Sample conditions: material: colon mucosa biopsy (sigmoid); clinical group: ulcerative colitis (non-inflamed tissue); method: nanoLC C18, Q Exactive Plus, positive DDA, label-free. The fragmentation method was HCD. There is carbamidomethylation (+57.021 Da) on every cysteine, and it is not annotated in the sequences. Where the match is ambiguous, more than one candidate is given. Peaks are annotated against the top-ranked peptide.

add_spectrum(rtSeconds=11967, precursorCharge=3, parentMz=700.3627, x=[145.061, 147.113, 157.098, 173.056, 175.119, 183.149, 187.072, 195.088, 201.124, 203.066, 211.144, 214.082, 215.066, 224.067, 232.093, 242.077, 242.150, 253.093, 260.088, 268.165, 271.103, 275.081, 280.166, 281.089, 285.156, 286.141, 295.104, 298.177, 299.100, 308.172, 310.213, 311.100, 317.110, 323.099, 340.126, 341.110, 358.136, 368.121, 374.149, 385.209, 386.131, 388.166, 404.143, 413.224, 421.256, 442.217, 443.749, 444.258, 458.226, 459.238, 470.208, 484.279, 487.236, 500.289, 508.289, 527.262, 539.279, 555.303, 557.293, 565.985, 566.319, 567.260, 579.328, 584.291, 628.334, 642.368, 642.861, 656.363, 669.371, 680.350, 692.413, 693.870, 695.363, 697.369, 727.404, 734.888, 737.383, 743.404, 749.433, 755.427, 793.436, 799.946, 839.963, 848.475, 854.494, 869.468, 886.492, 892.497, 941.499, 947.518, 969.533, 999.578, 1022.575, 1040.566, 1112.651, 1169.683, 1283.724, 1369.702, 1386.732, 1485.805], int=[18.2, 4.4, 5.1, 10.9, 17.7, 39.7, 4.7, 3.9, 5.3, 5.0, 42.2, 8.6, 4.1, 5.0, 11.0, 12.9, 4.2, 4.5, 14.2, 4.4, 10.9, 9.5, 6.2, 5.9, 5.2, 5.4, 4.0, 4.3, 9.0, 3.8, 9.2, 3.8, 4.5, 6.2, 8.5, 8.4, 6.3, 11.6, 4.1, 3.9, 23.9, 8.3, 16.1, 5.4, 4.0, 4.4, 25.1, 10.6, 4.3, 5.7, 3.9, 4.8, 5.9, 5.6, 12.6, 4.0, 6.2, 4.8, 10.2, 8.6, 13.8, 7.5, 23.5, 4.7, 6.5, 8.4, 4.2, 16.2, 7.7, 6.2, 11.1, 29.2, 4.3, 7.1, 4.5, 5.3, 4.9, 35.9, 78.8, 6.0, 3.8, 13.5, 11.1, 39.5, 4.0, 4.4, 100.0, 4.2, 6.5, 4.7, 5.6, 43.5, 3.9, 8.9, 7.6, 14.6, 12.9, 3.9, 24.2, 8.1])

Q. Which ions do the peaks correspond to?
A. 886.492 -> y8+, 749.433 -> y7+, 999.578 -> y9+, 443.749 -> y8++, 579.328 -> y5+, 175.119 -> y1+, 1169.683 -> y11+, 260.088 -> b3+, 1283.724 -> y12+, 242.077 -> b3-H2O+, 508.289 -> y4+, 692.413 -> y6+, 232.093 -> a3+, 310.213 -> internal-PLV, 642.368 -> y12++, 1112.651 -> y10+, 280.166 -> internal-SPL-H2O, 487.236 -> internal-LVCN, 500.289 -> y9++, 285.156 -> internal-NGL, 203.066 -> b2+, 584.291 -> internal-PLVCN, 869.468 -> y8-NH3+, 298.177 -> internal-SPL, 242.150 -> internal-GIA, 374.149 -> internal-VCN, 421.256 -> y3+, 308.172 -> internal-IHG

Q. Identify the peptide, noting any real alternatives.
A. DSGSPLVCNGLIHGIASFVR, 99%

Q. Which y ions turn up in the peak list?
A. y1, y3, y4, y5, y6, y7, y8, y9, y10, y11 and y12.

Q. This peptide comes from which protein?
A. Neutrophil elastase (ELANE, P08246), residues 201 to 220.